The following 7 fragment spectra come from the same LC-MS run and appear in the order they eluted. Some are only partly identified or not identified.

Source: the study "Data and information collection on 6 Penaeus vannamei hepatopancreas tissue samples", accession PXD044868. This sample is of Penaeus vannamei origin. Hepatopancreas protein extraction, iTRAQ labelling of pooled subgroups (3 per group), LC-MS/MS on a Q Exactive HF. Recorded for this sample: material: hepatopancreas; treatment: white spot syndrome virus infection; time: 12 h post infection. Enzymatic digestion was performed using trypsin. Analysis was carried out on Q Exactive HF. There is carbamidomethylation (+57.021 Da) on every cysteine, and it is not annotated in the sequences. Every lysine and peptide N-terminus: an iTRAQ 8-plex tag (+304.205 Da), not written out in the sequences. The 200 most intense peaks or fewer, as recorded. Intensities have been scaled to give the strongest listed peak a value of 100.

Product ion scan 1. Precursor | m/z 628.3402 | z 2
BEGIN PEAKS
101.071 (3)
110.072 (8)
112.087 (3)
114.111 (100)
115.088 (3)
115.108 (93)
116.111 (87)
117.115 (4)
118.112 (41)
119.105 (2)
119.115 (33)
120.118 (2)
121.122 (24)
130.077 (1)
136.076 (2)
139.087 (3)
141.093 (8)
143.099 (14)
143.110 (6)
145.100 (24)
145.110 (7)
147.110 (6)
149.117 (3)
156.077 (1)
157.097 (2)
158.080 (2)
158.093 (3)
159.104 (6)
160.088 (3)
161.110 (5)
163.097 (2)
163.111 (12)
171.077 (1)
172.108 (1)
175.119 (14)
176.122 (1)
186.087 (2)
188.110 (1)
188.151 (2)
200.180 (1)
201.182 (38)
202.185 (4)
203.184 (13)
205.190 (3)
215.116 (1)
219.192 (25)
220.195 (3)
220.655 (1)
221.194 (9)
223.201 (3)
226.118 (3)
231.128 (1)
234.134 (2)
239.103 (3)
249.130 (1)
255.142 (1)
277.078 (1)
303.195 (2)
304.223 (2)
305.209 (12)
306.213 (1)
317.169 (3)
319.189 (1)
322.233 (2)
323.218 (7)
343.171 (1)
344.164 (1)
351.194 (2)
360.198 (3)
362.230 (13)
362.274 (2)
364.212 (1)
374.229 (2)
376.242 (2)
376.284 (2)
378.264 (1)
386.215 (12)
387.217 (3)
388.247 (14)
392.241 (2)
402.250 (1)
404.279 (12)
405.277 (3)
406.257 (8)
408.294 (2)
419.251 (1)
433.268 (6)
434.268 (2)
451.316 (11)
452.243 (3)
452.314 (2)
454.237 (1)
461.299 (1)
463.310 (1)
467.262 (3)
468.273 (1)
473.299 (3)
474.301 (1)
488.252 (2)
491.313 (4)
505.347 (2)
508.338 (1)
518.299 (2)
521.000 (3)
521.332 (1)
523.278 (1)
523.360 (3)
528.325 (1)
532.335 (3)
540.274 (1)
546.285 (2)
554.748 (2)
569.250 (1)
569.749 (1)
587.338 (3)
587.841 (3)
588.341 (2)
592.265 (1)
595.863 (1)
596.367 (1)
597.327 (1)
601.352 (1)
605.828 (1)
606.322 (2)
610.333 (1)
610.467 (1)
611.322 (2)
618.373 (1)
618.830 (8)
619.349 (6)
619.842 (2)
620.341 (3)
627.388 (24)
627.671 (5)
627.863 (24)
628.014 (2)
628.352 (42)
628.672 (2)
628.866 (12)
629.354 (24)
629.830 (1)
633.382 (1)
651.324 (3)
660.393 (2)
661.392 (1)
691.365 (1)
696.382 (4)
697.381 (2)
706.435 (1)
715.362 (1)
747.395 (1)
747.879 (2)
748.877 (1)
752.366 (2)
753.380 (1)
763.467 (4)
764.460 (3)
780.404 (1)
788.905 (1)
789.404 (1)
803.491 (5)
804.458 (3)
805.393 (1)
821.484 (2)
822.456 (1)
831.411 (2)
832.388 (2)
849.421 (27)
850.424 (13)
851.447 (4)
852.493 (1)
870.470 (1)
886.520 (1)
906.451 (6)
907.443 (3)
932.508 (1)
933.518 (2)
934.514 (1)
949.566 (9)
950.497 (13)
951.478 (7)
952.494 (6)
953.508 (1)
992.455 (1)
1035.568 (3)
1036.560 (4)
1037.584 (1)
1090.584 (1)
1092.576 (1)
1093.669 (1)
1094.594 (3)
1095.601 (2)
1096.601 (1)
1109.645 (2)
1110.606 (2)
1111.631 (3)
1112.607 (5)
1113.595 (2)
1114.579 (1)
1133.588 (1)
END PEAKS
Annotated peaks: 175.119 is y1 +R, 360.198 is y4 +GAG, 488.252 is y5 +Q, 651.324 is y6 +Y, 752.366 is y7 +T, 849.421 is y8 +P, 406.257 is b1 +T, 952.494 is b6, 158.093 is y1-NH3, 215.116 is y2-NH3, 343.171 is y4-NH3, 831.411 is y8-H2O, 832.388 is y8-NH3, 378.264 is a1, 618.830 is p-H2O^2+, 101.071 is Q immonium, 112.087 is R-NH3 immonium, 136.076 is Y immonium, 305.209 is tag ion, 114.111 is tag reporter, 115.108 is tag reporter, 116.111 is tag reporter, 117.115 is tag reporter, 118.112 is tag reporter, 119.105 is tag reporter, 119.115 is tag reporter, 120.118 is tag reporter, 121.122 is tag reporter, 176.122 is y1 isotope, 306.213 is tag ion isotope, 850.424 is y8 isotope
Candidate: TPTYQGAGR with an M+1 precursor
P(correct): 90%
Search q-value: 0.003 | Order not fixed by the main ion series: A7-G8

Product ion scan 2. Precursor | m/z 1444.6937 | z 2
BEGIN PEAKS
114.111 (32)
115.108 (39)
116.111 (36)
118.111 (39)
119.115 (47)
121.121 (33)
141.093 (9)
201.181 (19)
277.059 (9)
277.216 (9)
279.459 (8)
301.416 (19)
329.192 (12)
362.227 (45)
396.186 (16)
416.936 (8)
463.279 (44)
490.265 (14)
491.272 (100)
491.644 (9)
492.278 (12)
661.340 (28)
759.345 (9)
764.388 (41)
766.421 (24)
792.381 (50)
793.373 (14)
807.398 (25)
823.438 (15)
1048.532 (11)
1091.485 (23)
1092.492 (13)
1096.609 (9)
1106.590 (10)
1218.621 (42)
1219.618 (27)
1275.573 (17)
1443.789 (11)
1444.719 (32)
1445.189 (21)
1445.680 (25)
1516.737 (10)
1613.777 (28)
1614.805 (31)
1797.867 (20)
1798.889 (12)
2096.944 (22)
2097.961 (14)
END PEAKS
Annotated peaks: 329.192 is y3 +GPR, 766.421 is y8, 823.438 is y9 +G, 1048.532 is y11 +PQ, 1218.621 is y13 +P(ox)G, 1516.737 is y16 +P(ox)GQ, 1613.777 is y17 +P, 807.398 is y17^2+, 1797.867 is y19 +P(ox)A, 2096.944 is y22 +P(ox)GE, 362.227 is b1 +G, 491.272 is b2 +E, 661.340 is b4 +P(ox)G, 792.381 is b5 +M, 1091.485 is b8 +P(ox)GE, 1275.573 is b10 +P(ox)A, 463.279 is a2, 764.388 is a5, 396.186 is int PP(ox)GQ, 114.111 is tag reporter, 115.108 is tag reporter, 116.111 is tag reporter, 118.111 is tag reporter, 119.115 is tag reporter, 121.121 is tag reporter, 492.278 is b2 isotope, 1092.492 is b8 isotope, 1219.618 is y13 isotope, 2097.961 is y22 isotope
Candidate: GEP(ox)GMP(ox)GEP(ox)APP(ox)GQP(ox)GPQGPP(ox)GVAGPR
P(correct): 35%
Other candidates: something else 65%

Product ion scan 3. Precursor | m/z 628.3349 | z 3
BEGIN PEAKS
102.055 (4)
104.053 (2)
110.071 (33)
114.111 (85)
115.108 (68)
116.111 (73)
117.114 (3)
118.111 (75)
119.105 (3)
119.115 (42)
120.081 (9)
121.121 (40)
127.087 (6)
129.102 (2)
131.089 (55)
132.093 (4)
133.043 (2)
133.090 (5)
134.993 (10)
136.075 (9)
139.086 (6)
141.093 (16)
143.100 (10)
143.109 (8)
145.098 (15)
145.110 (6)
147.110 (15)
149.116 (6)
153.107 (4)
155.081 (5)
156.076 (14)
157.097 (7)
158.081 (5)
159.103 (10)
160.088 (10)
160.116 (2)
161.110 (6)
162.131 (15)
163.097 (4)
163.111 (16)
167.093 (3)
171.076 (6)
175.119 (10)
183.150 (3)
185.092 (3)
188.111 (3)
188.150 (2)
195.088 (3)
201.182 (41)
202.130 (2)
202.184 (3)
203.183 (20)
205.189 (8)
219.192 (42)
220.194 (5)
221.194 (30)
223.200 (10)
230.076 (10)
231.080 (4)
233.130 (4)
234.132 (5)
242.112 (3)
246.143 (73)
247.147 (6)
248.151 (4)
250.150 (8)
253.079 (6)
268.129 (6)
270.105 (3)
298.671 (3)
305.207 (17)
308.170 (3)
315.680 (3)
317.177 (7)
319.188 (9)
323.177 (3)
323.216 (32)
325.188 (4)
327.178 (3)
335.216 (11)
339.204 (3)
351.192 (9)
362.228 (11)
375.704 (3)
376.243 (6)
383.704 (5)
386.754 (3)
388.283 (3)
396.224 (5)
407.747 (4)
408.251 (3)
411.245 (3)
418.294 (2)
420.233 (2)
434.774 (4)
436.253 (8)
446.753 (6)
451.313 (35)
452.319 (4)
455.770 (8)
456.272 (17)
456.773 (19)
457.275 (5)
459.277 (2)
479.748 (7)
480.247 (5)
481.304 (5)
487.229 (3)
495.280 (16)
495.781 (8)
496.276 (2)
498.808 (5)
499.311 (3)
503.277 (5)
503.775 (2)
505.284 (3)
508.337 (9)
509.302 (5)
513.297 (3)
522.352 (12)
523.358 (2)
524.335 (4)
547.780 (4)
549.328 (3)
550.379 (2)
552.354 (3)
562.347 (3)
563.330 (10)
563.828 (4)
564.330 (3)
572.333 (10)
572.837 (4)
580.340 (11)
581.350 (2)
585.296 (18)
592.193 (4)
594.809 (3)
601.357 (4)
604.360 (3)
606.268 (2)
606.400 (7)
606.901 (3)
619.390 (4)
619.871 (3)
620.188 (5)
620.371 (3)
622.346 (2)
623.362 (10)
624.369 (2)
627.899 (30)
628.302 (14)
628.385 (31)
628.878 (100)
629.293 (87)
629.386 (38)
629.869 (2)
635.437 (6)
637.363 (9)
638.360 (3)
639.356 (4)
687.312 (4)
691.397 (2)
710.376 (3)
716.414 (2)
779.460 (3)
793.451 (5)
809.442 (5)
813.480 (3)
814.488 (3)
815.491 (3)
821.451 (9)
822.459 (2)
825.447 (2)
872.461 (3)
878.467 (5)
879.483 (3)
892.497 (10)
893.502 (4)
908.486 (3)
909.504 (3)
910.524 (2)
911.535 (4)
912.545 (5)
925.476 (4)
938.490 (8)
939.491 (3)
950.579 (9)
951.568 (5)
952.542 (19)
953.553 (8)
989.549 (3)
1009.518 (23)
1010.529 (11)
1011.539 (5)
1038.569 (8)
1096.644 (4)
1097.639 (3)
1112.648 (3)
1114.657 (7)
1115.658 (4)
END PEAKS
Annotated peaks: 451.313 is y1 +K, 508.337 is y2 +G, 623.362 is y3 +D, 779.460 is y5 +GV, 892.497 is y6 +P(ox), 446.753 is y6^2+, 503.277 is y7^2+ +P(ox), 362.228 is b1 +G, 509.302 is b2 +F, 580.340 is b3 +A, 637.363 is b4 +G, 821.451 is b6 +P(ox)A, 878.467 is b7 +G, 481.304 is a2, 793.451 is a6, 622.346 is p-H2O^3+, 114.111 is tag reporter, 115.108 is tag reporter, 116.111 is tag reporter, 117.114 is tag reporter, 118.111 is tag reporter, 119.105 is tag reporter, 119.115 is tag reporter, 121.121 is tag reporter, 452.319 is y1 isotope, 503.775 is y7^2+ isotope, 624.369 is y3 isotope, 638.360 is b4 isotope, 822.459 is b6 isotope, 893.502 is y6 isotope
Candidate: GFAGP(ox)AGP(ox)P(ox)GVDGK
P(correct): 40%
Other candidates: something else 60%

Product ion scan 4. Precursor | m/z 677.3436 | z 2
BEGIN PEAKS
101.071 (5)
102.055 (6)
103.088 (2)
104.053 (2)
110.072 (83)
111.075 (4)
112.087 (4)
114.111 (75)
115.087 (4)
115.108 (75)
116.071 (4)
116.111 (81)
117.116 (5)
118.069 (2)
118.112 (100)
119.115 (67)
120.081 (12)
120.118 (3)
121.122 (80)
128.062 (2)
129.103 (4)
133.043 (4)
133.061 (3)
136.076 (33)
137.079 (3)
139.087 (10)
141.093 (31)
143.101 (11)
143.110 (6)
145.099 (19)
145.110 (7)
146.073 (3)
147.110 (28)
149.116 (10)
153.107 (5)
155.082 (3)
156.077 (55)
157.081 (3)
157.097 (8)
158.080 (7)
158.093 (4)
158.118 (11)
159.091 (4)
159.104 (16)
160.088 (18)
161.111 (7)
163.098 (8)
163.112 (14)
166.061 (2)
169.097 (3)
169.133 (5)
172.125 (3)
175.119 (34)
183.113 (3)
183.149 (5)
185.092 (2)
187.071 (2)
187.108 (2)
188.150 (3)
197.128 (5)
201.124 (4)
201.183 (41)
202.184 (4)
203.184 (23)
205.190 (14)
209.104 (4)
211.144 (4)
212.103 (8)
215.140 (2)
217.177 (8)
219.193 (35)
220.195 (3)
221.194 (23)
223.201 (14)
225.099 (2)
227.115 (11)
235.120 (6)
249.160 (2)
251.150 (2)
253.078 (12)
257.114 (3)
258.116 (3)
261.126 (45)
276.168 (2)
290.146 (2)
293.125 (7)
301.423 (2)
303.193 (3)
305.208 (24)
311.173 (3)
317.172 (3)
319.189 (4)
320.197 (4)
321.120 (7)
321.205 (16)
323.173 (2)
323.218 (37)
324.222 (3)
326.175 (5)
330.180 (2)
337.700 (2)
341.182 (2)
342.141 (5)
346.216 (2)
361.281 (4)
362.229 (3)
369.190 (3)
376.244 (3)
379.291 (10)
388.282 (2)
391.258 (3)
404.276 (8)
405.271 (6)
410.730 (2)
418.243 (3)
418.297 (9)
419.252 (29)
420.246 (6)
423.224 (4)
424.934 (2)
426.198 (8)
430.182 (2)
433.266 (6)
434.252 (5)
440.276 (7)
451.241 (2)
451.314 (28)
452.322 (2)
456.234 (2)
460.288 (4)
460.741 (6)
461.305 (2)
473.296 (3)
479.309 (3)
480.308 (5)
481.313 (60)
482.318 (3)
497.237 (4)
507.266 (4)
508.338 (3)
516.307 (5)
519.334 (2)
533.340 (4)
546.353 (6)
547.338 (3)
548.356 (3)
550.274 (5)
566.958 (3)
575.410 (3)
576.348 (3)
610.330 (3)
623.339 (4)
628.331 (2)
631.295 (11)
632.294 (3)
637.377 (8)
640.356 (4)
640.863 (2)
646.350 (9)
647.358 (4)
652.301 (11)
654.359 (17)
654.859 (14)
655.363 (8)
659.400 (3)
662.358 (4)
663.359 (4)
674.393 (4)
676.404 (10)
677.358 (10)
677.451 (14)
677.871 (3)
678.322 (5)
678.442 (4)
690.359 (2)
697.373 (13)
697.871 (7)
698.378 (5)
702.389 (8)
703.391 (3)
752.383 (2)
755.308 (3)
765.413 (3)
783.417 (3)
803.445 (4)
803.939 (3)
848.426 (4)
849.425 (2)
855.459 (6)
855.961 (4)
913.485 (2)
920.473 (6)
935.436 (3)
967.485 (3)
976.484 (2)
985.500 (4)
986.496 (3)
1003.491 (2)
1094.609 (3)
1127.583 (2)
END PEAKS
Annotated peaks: 156.077 is y1 +H, 227.115 is y2 +A, 342.141 is y3 +D, 652.301 is y6 +PNV, 935.436 is y8 +PW, 419.252 is b1 +N, 516.307 is b2 +P, 702.389 is b3 +W, 913.485 is b5 +PN, 1127.583 is b7 +VD, 209.104 is y2-H2O, 212.103 is y4-H2O^2+, 391.258 is a1, 674.393 is a3, 110.072 is H immonium, 159.091 is W immonium, 114.111 is tag reporter, 115.108 is tag reporter, 116.111 is tag reporter, 117.116 is tag reporter, 118.112 is tag reporter, 119.115 is tag reporter, 120.118 is tag reporter, 121.122 is tag reporter, 111.075 is H immonium isotope, 157.081 is y1 isotope, 703.391 is b3 isotope
Candidate: NPWPNVDAH
P(correct): 55%
Other candidates: something else 45%

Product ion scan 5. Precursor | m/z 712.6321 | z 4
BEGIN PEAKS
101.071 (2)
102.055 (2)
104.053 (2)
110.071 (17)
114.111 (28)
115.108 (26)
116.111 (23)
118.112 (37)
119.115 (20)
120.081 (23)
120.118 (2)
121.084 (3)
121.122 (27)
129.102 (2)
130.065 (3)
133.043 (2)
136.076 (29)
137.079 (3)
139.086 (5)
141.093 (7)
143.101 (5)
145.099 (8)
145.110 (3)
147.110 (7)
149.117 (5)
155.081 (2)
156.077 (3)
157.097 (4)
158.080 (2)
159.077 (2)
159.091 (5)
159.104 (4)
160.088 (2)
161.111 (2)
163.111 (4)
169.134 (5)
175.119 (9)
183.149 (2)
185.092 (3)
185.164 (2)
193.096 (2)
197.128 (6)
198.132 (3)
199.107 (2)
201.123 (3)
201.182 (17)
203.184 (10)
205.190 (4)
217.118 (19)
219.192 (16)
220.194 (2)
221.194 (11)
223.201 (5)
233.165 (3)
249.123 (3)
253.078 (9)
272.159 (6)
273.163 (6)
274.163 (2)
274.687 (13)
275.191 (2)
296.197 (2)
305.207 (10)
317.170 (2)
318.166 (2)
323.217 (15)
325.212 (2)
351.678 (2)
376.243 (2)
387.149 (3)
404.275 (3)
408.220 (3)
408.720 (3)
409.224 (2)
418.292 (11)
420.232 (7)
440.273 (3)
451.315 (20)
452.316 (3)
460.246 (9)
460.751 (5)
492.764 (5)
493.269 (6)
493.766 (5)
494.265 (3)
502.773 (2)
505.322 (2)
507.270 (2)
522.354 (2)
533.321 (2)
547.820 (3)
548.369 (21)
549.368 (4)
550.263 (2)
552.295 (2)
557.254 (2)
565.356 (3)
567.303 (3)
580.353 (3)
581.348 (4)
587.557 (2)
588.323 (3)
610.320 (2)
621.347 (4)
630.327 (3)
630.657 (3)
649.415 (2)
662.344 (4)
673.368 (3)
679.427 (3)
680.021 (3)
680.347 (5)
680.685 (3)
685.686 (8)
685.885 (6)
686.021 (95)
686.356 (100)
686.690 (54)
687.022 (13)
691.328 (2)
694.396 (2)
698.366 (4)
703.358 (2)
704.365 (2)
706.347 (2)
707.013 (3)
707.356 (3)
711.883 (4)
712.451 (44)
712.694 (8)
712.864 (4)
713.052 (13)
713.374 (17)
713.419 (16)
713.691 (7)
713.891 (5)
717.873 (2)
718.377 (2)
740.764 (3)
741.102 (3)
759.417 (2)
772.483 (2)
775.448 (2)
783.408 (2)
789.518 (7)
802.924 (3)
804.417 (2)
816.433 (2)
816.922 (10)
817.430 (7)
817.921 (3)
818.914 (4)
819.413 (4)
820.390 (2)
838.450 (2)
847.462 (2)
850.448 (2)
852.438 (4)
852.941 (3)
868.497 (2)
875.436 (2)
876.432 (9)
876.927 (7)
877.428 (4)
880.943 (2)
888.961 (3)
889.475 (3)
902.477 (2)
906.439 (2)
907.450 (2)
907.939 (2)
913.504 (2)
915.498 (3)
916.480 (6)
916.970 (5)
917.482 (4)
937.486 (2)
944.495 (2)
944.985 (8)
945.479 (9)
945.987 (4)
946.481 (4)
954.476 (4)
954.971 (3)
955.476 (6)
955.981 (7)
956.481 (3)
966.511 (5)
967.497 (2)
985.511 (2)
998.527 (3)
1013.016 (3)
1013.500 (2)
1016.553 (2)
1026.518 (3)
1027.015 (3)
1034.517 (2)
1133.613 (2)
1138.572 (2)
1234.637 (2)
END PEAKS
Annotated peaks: 451.315 is y1 +K, 548.369 is y2 +P, 274.687 is y2^2+, 649.415 is y3 +T, 325.212 is y3^2+, 1016.553 is y6 +GYF, 662.344 is b3 +NQD, 547.820 is b4^2+ +K, 621.347 is b5^2+ +F, 685.885 is b6^2+ +E, 759.417 is b7^2+ +F, 816.922 is b8^2+ +N(deam), 852.438 is b9^2+ +A, 916.480 is b10^2+ +Q, 944.985 is b11^2+ +G, 1026.518 is b12^2+ +Y, 907.450 is b10-H2O^2+, 101.071 is Q immonium, 102.055 is E immonium, 136.076 is Y immonium, 114.111 is tag reporter, 115.108 is tag reporter, 116.111 is tag reporter, 118.112 is tag reporter, 119.115 is tag reporter, 120.118 is tag reporter, 121.122 is tag reporter, 137.079 is Y immonium isotope, 275.191 is y2^2+ isotope, 452.316 is y1 isotope, 549.368 is y2 isotope, 817.430 is b8^2+ isotope, 852.941 is b9^2+ isotope, 945.479 is b11^2+ isotope, 945.987 is b11^2+ 2nd isotope, 946.481 is b11^2+ 3rd isotope, 1027.015 is b12^2+ isotope
Candidate: NQDKFEFN(deam)AQGYFTPK
P(correct): 85%
Other candidates: N(deam)QDKFEFNAQGYFTPK 5%
Precursor error: -0.5 ppm | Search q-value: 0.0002 | Order not fixed by the main ion series: N1-D3

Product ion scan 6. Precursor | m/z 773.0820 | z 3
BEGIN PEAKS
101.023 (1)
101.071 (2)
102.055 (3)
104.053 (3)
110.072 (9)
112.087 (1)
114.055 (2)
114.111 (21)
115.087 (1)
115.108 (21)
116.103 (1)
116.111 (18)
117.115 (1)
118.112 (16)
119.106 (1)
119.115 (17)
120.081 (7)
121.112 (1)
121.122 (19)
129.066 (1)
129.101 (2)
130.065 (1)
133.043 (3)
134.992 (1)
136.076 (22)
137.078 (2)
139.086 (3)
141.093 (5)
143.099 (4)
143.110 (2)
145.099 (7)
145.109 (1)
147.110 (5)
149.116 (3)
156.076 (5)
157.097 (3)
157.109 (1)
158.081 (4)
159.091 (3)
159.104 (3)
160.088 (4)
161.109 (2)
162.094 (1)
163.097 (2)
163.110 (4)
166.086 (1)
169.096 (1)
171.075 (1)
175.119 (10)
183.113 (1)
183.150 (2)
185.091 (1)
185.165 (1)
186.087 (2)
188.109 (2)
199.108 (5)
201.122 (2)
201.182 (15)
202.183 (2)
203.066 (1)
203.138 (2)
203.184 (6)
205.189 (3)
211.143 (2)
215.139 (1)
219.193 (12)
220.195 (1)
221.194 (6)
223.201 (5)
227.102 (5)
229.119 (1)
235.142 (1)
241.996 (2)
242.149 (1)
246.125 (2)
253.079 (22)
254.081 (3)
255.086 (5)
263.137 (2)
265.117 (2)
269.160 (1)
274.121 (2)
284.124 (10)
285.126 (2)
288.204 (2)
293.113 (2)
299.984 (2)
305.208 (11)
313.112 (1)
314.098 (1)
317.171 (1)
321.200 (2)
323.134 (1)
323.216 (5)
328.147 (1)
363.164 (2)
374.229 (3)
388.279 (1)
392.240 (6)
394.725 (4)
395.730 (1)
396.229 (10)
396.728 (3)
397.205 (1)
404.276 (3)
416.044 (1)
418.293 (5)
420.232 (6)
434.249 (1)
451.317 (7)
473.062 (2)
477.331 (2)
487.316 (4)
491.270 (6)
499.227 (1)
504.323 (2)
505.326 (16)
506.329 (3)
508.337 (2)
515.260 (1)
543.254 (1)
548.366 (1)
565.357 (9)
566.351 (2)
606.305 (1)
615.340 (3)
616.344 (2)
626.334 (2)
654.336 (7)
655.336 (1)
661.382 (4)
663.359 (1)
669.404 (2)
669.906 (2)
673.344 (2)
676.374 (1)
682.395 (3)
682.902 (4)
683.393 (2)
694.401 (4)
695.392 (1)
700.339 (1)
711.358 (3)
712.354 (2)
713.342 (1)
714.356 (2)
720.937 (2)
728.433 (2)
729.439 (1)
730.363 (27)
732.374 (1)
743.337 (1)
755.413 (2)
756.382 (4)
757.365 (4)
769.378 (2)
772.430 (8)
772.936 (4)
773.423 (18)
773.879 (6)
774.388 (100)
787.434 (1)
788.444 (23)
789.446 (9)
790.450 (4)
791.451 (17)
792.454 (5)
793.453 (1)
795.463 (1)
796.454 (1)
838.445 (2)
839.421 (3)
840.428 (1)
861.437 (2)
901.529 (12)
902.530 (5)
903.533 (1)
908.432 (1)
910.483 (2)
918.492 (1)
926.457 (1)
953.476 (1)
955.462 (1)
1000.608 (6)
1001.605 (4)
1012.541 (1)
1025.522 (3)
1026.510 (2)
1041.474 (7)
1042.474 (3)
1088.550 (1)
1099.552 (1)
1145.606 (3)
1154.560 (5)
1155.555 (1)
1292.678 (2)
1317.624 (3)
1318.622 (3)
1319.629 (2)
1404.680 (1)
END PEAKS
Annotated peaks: 203.138 is y2 +LA, 363.164 is y3 +C, 795.463 is y4 +K, 910.483 is y5 +D, 1025.522 is y6 +D, 1154.560 is y7 +E, 1317.624 is y8 +Y, 392.240 is b1 +S, 505.326 is b2 +I, 788.444 is b5 +PAD, 901.529 is b6 +I, 1000.608 is b7 +V, 1292.678 is b9 +YE, 700.339 is y9-NH3^2+, 756.382 is y10-H2O^2+, 487.316 is b2-H2O, 477.331 is a2, 284.124 is int PAD, 397.205 is int IPAD, 663.359 is int DDK, 102.055 is E immonium, 133.043 is C(cam) immonium, 136.076 is Y immonium, 114.111 is tag reporter, 115.108 is tag reporter, 116.103 is tag reporter, 116.111 is tag reporter, 117.115 is tag reporter, 118.112 is tag reporter, 119.106 is tag reporter, 119.115 is tag reporter, 121.112 is tag reporter, 121.122 is tag reporter, 137.078 is Y immonium isotope, 285.126 is int PAD isotope, 506.329 is b2 isotope, 789.446 is b5 isotope, 790.450 is b5 2nd isotope, 902.530 is b6 isotope, 903.533 is b6 2nd isotope, 1001.605 is b7 isotope, 1155.555 is y7 isotope, 1318.622 is y8 isotope, 1319.629 is y8 2nd isotope
Candidate: SIPADIVYEDDKCLA
P(correct): 99%
Precursor error: +4.7 ppm | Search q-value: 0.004 | Order not fixed by the main ion series: P3-D5, L14-A15

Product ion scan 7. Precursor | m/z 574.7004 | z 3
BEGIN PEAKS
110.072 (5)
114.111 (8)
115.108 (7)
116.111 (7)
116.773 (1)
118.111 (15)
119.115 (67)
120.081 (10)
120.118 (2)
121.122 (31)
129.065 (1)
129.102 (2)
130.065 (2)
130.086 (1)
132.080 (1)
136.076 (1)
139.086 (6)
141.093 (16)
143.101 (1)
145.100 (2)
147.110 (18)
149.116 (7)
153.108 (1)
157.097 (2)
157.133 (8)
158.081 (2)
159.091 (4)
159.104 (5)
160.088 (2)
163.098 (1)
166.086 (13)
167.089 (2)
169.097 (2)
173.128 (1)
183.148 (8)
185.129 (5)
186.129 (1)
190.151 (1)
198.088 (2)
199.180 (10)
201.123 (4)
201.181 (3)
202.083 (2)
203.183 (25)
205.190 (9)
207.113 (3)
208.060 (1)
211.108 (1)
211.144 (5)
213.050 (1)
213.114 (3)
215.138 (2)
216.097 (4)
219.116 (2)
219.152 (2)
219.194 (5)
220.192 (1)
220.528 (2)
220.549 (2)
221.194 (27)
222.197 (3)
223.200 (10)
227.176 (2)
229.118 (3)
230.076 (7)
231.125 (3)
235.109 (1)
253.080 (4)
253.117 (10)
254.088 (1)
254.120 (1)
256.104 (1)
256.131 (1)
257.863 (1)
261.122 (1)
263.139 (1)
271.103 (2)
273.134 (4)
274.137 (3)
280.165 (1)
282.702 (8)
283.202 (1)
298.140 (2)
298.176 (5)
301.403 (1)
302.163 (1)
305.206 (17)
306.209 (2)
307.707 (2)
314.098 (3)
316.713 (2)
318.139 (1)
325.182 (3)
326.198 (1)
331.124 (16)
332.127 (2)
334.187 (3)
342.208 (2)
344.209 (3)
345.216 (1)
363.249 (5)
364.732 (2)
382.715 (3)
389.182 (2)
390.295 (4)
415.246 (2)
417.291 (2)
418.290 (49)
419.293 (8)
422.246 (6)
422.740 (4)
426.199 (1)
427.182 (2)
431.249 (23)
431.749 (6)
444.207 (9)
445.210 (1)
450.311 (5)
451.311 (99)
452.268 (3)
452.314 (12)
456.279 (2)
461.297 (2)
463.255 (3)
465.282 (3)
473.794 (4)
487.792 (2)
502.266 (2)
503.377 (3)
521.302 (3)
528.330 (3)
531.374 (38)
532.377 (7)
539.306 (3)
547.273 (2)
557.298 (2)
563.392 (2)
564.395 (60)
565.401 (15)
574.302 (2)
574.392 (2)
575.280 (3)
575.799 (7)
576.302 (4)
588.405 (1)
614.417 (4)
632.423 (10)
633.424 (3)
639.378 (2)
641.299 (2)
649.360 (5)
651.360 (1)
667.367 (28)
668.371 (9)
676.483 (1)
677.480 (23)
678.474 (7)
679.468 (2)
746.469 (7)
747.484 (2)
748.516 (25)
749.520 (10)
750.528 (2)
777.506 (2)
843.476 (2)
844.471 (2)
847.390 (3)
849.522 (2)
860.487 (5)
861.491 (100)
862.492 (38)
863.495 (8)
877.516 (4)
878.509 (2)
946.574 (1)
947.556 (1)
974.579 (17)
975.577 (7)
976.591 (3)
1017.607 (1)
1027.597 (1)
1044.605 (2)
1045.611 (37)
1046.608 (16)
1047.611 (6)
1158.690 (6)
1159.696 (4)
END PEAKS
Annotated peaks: 451.311 is y1 +K, 564.395 is y2 +I, 282.702 is y2^2+, 677.480 is y3 +L, 748.516 is y4 +A, 418.290 is b1 +L, 531.374 is b2 +L, 632.423 is b3 +T, 746.469 is b4 +N, 861.491 is b5 +D, 974.579 is b6 +I, 1045.611 is b7 +A, 1158.690 is b8 +L, 614.417 is b3-H2O, 843.476 is b5-H2O, 844.471 is b5-NH3, 1027.597 is b7-H2O, 390.295 is a1, 503.377 is a2, 946.574 is a6, 1017.607 is a7, 201.123 is int DI-CO, 215.138 is int LT, 216.097 is int TN, 229.118 is int DI, 230.076 is int ND, 331.124 is int TND, 444.207 is int LTND, 114.111 is tag reporter, 115.108 is tag reporter, 116.111 is tag reporter, 118.111 is tag reporter, 119.115 is tag reporter, 120.118 is tag reporter, 121.122 is tag reporter, 283.202 is y2^2+ isotope, 332.127 is int TND isotope, 419.293 is b1 isotope, 445.210 is int LTND isotope, 452.314 is y1 isotope, 532.377 is b2 isotope, 565.401 is y2 isotope, 633.424 is b3 isotope, 749.520 is y4 isotope, 750.528 is y4 2nd isotope, 862.492 is b5 isotope, 863.495 is b5 2nd isotope, 975.577 is b6 isotope, 1046.608 is b7 isotope, 1047.611 is b7 2nd isotope, 1159.696 is b8 isotope
Candidate: LLTNDIALIK
P(correct): 99%
Precursor error: -6.9 ppm | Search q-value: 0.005 | Order not fixed by the main ion series: none